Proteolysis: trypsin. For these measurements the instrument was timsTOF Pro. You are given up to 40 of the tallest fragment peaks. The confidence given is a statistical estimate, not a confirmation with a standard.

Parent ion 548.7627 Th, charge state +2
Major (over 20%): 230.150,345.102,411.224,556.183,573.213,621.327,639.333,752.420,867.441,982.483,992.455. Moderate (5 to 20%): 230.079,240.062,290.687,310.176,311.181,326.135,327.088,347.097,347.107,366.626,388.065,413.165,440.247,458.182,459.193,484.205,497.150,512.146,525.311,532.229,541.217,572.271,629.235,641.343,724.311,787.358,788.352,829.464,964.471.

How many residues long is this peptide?
Length: 9 residues.

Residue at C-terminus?
Residue: tyrosine (Y).

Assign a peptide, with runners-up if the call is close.
NDDIDLTKY
Conf.: confident, 99%

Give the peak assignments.
| m/z | ion |
|---|---|
| 639.333 | y5 |
| 867.441 | y7 |
| 411.224 | y3 |
| 752.420 | y6 |
| 556.183 | b5-NH3 |
| 230.150 | int(TK) |
| 345.102 | b3 |
| 621.327 | y5-H2O |
| 573.213 | b5 |
| 982.483 | y8 |
| 458.182 | b4 |
| 310.176 | y2 |
| 787.358 | b7 |
| 327.088 | b3-H2O |
| 230.079 | b2 |
| 964.471 | y8-H2O |

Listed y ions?
y2, y3, y5, y6, y7 and y8.

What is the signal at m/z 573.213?
That's b5 at m/z 573.213, in other words the first 5 residues (NDDID), charge 1+.

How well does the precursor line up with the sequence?
The error is +2.2 ppm relative to the theoretical m/z of 548.7615.